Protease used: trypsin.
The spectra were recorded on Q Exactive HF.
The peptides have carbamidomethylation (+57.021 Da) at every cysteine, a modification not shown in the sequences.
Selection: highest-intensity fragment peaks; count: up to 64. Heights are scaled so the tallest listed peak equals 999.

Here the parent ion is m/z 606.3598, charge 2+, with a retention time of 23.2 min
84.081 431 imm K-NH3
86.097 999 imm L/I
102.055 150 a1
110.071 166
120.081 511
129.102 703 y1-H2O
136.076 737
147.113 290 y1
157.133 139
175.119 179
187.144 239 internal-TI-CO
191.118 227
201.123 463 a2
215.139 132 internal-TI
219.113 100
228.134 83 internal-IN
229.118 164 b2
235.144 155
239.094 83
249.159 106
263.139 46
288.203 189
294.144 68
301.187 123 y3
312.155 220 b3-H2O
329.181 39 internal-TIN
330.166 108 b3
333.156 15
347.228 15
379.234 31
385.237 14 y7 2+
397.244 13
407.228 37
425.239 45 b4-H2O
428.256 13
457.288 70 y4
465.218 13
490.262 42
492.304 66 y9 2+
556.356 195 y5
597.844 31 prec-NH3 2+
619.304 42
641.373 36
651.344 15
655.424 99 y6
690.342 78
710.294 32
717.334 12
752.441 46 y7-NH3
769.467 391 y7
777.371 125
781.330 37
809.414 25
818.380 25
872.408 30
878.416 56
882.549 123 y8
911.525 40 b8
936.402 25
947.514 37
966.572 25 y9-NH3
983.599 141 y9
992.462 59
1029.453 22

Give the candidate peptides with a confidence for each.
EVTINVVRPGK
Probability correct: 99%

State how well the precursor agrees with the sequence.
The computed m/z is 606.3590; the error is therefore +1.4 ppm.

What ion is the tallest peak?
mz=86.097; ion=imm L/I; description=the immonium ion of leucine or isoleucine

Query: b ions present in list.
b2, b3 and b8.